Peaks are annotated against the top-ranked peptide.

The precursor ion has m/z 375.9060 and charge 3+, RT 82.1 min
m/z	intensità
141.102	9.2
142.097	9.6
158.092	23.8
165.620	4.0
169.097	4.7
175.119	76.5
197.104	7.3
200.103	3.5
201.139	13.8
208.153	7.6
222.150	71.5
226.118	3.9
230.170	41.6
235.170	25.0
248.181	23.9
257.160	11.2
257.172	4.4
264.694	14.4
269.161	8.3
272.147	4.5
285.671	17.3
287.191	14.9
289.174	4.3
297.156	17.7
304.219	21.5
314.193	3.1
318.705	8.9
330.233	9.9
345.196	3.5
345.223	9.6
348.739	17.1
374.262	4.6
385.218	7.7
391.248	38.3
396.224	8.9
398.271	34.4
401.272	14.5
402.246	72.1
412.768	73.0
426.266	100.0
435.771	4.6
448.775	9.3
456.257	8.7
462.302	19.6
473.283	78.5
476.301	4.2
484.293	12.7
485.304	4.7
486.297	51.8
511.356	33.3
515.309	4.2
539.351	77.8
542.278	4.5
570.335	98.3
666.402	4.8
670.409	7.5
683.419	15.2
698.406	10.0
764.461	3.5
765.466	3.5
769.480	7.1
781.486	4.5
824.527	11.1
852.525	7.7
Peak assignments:
426.27 → b2-NH3
570.34 → y6
473.28 → y5
539.35 → b3-NH3
175.12 → y1
402.25 → y4
222.15 → b2^2+
230.17 → whole tag
391.25 → b6^2+
158.09 → y1-NH3
297.16 → PAGA internal
285.67 → y6^2+
683.42 → y7
287.19 → b1
257.16 → y2-NH3
824.53 → a7
345.22 → y3
141.10 → PA-CO internal
396.22 → PAGAV internal
318.71 → b4-NH3^2+
456.26 → y5-NH3
385.22 → y4-NH3
852.53 → b7
169.10 → PA internal
781.49 → b6
476.30 → b8^2+
226.12 → PAG internal
764.46 → b6-NH3
200.10 → AGA internal
Putative peptide: [+229.1629]-GRLPAGAVR
Confidence: 99%
Precursor error: -1.7 ppm
Intensity explained: 64%
Bonds covered: 8 of 8
Source protein: Citron Rho-interacting kinase (CIT, O14578)
Location: 2004-2012
Observed mass: 1124.696 Da
Stretches of unproven order: none

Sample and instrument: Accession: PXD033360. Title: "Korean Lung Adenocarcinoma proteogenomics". Sample organism: Homo sapiens. Experimental condition: material: lung tissue; clinical group: never-smoker lung adenocarcinoma without EGFR or ALK alteration; extract: tryptic peptides, high-pH reversed-phase fraction, global proteome; fraction: 22. Proteolysis was carried out with trypsin. Instrument = Q Exactive; fragmentation = HCD.